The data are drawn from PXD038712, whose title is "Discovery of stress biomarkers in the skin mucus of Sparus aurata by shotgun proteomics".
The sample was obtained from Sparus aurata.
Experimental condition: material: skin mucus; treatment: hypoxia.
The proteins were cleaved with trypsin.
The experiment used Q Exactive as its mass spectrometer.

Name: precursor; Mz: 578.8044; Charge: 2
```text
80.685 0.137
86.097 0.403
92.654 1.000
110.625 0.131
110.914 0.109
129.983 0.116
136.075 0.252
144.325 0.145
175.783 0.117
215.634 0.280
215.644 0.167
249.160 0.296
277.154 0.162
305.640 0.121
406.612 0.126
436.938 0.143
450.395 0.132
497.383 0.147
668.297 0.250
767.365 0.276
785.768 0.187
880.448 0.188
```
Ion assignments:
imm(L/I) 86.097
imm(Y) 136.075
a2+ 249.160
b2+ 277.154
y6+ 668.297
y7+ 767.365
y8+ 880.448
Potential peptides:
1. YLLVSGFDSR 90%
Modified residues: none
Elemental formula: C53H81N13O16
Share of listed intensity explained: 37%
Bond coverage: 3 of 9
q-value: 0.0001
Neutral mass: 1155.594 Da
Residues the ladder does not order: Y1-L2, S5-R10